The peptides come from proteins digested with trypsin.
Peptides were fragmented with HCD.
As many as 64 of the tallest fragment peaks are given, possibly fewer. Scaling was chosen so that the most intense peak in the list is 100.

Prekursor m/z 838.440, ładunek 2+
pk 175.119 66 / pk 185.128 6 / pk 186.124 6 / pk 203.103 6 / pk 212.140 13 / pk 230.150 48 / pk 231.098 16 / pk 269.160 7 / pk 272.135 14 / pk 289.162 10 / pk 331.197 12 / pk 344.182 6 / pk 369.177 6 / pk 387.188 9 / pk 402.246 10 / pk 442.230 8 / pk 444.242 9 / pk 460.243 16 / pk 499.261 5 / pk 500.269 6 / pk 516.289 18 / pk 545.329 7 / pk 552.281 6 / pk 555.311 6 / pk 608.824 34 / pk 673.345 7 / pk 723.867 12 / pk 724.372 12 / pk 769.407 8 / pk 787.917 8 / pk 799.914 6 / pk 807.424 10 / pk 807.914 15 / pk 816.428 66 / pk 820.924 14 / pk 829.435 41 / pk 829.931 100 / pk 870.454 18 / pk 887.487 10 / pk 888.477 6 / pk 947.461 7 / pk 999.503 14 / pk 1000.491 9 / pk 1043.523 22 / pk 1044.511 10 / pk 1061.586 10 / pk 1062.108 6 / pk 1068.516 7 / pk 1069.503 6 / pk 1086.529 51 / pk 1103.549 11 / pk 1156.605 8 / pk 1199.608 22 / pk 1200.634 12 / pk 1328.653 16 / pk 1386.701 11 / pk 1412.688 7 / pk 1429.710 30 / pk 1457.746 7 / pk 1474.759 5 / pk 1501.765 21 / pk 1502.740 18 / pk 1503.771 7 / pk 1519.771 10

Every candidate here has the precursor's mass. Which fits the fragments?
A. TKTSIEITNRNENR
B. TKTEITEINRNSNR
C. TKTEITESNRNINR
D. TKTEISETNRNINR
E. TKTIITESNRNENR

D

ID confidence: high
Assigned peaks: y1 = 175.119; internal TE-CO = 203.103; b2-H2O = 212.140; b2 = 230.150; internal TE = 231.098; y2-NH3 = 272.135; y2 = 289.162; b3 = 331.197; internal TEI = 344.182; y3 = 402.246; b4-H2O = 442.230; y7++ = 444.242; b4 = 460.243; y4-NH3 = 499.261; y4 = 516.289; y9++ = 552.281; b5-H2O = 555.311; y10++ = 608.824; y11++ = 673.345; y12++ = 723.867; y12++ 13C = 724.372; y6-NH3 = 769.407; y13++ = 787.917; precursor-H2O++ = 829.435; precursor-NH3++ = 829.931; y7-NH3 = 870.454; y7 = 887.487; y8-NH3 = 999.503; y9-NH3 = 1086.529; y9 = 1103.549; y10-NH3 = 1199.608; y11-NH3 = 1328.653; y12-NH3 = 1429.710; b13 = 1501.765